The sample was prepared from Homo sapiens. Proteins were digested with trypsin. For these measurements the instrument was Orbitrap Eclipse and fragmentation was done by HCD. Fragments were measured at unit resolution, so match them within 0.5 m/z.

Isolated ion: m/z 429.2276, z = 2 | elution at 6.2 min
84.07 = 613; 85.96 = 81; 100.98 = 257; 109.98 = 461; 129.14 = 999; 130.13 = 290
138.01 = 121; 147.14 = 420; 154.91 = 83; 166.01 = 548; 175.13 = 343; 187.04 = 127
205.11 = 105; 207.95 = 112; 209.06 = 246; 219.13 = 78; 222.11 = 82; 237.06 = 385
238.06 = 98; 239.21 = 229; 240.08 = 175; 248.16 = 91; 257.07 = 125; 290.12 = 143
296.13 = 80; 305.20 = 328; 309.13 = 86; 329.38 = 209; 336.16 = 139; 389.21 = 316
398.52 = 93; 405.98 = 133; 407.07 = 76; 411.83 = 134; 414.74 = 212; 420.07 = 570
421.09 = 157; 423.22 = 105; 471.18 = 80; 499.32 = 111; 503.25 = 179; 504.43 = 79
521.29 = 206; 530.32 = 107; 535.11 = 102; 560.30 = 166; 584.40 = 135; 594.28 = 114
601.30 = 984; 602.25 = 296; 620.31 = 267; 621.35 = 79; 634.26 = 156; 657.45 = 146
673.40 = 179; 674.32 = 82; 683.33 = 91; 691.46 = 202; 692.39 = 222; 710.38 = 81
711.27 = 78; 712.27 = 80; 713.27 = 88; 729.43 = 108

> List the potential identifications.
{"KQPDVDR": "99%"}

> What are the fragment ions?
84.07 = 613 n/a; 85.96 = 81 n/a; 100.98 = 257 a1; 109.98 = 461 n/a; 129.14 = 999 n/a; 130.13 = 290 n/a
138.01 = 121 n/a; 147.14 = 420 n/a; 154.91 = 83 n/a; 166.01 = 548 n/a; 175.13 = 343 y1; 187.04 = 127 n/a
205.11 = 105 n/a; 207.95 = 112 n/a; 209.06 = 246 n/a; 219.13 = 78 n/a; 222.11 = 82 n/a; 237.06 = 385 n/a
238.06 = 98 n/a; 239.21 = 229 b2-H2O; 240.08 = 175 n/a; 248.16 = 91 n/a; 257.07 = 125 b2; 290.12 = 143 y2
296.13 = 80 n/a; 305.20 = 328 n/a; 309.13 = 86 n/a; 329.38 = 209 n/a; 336.16 = 139 b3-H2O; 389.21 = 316 y3
398.52 = 93 n/a; 405.98 = 133 n/a; 407.07 = 76 n/a; 411.83 = 134 n/a; 414.74 = 212 n/a; 420.07 = 570 p-H2O(2+)
421.09 = 157 n/a; 423.22 = 105 n/a; 471.18 = 80 n/a; 499.32 = 111 n/a; 503.25 = 179 n/a; 504.43 = 79 n/a
521.29 = 206 n/a; 530.32 = 107 n/a; 535.11 = 102 n/a; 560.30 = 166 n/a; 584.40 = 135 n/a; 594.28 = 114 n/a
601.30 = 984 y5; 602.25 = 296 y5 M+1; 620.31 = 267 n/a; 621.35 = 79 n/a; 634.26 = 156 n/a; 657.45 = 146 n/a
673.40 = 179 n/a; 674.32 = 82 n/a; 683.33 = 91 b6; 691.46 = 202 n/a; 692.39 = 222 n/a; 710.38 = 81 n/a
711.27 = 78 n/a; 712.27 = 80 y6-NH3; 713.27 = 88 n/a; 729.43 = 108 y6

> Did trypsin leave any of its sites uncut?
1, on the C-terminal side of K1.

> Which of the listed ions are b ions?
b2 and b6.

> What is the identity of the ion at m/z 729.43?
Assignment for m/z 729.43: y6, i.e. the last 6 residues (QPDVDR), charge 1+.

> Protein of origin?
Microtubule-actin cross-linking factor 1, isoforms 6/7 (MACF1, O94854), residues 3060 to 3066.